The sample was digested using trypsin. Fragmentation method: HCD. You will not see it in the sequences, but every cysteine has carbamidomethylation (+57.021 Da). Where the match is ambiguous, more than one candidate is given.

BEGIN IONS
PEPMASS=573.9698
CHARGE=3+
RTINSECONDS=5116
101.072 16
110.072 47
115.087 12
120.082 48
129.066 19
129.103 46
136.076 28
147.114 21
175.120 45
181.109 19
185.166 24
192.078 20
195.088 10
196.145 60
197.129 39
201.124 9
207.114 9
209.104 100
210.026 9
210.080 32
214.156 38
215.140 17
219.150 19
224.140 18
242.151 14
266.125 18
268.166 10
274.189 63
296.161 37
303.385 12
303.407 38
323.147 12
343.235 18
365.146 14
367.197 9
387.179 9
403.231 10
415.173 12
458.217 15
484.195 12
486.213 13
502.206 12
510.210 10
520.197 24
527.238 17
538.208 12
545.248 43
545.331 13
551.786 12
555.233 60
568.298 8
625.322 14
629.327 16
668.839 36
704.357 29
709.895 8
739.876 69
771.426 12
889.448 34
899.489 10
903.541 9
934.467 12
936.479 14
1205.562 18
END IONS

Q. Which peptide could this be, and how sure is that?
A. QIAASFGRPYPEEVR
Est. probability: 99%

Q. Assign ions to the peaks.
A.
175.12  y1
274.19  y2
403.23  y3
629.33  y5
889.45  y7
551.79  y9²⁺
625.32  y10²⁺
668.84  y11²⁺
704.36  y12²⁺
739.88  y13²⁺
242.15  b2
224.14  b2-H2O
296.16  b3-NH3
367.20  b4-NH3
101.07  a1
214.16  a2
120.08  immonium F
136.08  immonium Y

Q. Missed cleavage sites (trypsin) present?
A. No missed sites.